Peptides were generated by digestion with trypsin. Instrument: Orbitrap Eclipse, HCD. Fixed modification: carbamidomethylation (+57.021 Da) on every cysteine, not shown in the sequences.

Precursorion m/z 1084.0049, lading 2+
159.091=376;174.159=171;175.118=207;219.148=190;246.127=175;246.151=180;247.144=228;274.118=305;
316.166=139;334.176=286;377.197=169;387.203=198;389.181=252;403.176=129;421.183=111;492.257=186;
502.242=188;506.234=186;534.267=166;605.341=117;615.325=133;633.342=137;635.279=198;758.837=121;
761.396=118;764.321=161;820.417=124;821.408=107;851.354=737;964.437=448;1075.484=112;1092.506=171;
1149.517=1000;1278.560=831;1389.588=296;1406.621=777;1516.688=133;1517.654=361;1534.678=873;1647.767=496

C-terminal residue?
R, that is, arginine.

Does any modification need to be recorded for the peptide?
No, none to report.

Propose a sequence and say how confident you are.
{"VFSWLQQEGQLSEEEMAR": "99%"}

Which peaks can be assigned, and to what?
159.091: immonium W, 175.118: y1, 219.148: a2, 247.144: b2, 274.118: int. SW, 316.166: b3-18, 334.176: b3, 377.197: y3, 387.203: int. SWL, 403.176: int. FSW-18, 421.183: int. FSW, 502.242: b4-18, 506.234: y4, 534.267: int. FSWL, 605.341: a5, 615.325: b5-18, 633.342: b5, 635.279: y5, 758.837: y13-18^2, 761.396: b6, 764.321: y6, 851.354: y7, 964.437: y8, 1075.484: prec-17^2, 1092.506: y9, 1149.517: y10, 1278.560: y11, 1389.588: y12-17, 1406.621: y12, 1517.654: y13-17, 1534.678: y13, 1647.767: y14

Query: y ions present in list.
y1, y3, y4, y5, y6, y7, y8, y9, y10, y11, y12, y13 and y14.

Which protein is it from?
Trifunctional purine biosynthetic protein adenosine-3 (Gart, G3GT56), residues 712 to 729; number of other genes with the same peptide: 1.